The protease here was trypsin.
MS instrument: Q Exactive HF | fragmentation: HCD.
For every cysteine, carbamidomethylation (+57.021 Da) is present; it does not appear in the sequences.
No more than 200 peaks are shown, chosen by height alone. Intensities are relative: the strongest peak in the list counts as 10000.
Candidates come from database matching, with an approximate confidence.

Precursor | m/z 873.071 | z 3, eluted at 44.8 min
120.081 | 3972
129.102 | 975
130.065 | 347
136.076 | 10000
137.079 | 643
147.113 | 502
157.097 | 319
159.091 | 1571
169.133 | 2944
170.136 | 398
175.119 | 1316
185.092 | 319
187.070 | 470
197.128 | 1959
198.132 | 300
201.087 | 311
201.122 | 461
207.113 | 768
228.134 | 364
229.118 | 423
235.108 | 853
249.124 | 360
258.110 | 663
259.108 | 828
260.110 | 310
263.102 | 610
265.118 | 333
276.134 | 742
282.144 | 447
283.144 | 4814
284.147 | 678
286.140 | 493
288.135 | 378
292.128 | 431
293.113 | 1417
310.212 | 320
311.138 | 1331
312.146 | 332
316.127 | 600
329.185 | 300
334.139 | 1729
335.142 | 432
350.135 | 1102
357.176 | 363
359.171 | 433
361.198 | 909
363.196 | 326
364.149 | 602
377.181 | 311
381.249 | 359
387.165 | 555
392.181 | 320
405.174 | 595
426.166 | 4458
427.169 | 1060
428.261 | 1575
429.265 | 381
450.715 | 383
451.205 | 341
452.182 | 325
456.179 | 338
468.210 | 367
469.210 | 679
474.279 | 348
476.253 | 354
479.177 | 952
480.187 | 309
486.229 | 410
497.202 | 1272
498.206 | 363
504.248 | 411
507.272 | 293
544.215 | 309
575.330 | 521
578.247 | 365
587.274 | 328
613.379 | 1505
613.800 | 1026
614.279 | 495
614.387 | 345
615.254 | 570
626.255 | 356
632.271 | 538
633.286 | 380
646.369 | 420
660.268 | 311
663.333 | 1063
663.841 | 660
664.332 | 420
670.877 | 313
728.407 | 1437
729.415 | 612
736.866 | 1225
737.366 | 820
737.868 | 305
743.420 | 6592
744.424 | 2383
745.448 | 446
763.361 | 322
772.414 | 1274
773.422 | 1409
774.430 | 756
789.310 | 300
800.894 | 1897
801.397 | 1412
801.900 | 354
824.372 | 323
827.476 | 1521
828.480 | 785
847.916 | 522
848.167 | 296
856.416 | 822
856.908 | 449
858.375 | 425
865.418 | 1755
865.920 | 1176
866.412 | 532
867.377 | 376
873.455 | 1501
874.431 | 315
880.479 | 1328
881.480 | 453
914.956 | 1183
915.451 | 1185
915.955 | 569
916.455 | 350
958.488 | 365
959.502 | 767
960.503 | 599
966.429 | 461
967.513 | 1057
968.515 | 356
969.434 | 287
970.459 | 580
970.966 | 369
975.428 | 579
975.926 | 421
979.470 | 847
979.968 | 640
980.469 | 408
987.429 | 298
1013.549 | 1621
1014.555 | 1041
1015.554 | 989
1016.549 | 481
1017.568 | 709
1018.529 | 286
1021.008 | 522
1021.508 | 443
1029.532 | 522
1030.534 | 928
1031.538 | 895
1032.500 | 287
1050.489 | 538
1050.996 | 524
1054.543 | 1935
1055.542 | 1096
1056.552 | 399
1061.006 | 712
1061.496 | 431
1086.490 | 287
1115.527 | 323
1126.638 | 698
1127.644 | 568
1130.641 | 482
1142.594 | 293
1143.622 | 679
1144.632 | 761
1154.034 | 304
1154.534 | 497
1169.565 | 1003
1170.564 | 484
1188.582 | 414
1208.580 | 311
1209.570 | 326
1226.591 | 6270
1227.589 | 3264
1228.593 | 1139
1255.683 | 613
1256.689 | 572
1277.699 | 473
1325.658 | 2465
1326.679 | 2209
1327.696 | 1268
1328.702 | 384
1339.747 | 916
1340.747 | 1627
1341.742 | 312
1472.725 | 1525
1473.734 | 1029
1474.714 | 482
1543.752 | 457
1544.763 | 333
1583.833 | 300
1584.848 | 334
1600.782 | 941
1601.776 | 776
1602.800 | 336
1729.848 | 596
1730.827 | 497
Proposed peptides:
- YFDAYEVEGAFVGDSSHPATIWR: very strong, 99%
Modified residues: none
Elemental formula: C121H165N29O37
Matched intensity: 61%
Bonds covered: 21 of 22
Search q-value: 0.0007
Observed mass: 2616.191 Da
Order not shown by the fragments: Y1-F2
Peak labels:
175.119	y1 +R
361.198	y2 +W
474.279	y3 +I
575.330	y4 +T
646.369	y5 +A
743.420	y6 +P
880.479	y7 +H
967.513	y8 +S
1054.543	y9 +S
1169.565	y10 +D
1226.591	y11 +G
613.800	y11(2+)
1325.658	y12 +V
663.333	y12(2+)
1472.725	y13 +F
736.866	y13(2+)
1543.752	y14 +A
1600.782	y15 +G
800.894	y15(2+)
865.418	y16(2+) +E
914.956	y17(2+) +V
979.470	y18(2+) +E
1061.006	y19(2+) +Y
1154.034	y21(2+) +DA
311.138	b2 +YF
426.166	b3 +D
497.202	b4 +A
660.268	b5 +Y
789.310	b6 +E
1208.580	y11-H2O
1209.570	y11-NH3
856.416	y16-H2O(2+)
283.144	a2
469.210	a4
632.271	a5
129.102	int(VG-CO)
157.097	int(VG)
187.070	int(DA)
201.122	int(EV-CO)
207.113	int(AY-CO)
229.118	int(EV)
235.108	int(AY)
258.110	int(EGA)
263.102	int(FD)
265.118	int(YE-CO)
276.134	int(GAF)
286.140	int(VEG)
293.113	int(YE)
334.139	int(FDA)
350.135	int(DAY)
357.176	int(VEGA)
364.149	int(AYE)
392.181	int(YEV)
405.174	int(EGAF)
479.177	int(DAYE)
120.081	imm F
136.076	imm Y
159.091	imm W
137.079	imm Y 13C
284.147	a2 13C
335.142	int(FDA) 13C
427.169	b3 13C
498.206	b4 13C
663.841	y12(2+) 13C
737.366	y13(2+) 13C
737.868	y13(2+) 13C2
744.424	y6 13C
801.397	y15(2+) 13C
801.900	y15(2+) 13C2
865.920	y16(2+) 13C
881.480	y7 13C
915.451	y17(2+) 13C
915.955	y17(2+) 13C2
916.455	y17(2+) 13C3
968.515	y8 13C
979.968	y18(2+) 13C
980.469	y18(2+) 13C2
1055.542	y9 13C
1056.552	y9 13C2
1154.534	y21(2+) 13C
1170.564	y10 13C
1227.589	y11 13C
1228.593	y11 13C2
1473.734	y13 13C
1544.763	y14 13C
1601.776	y15 13C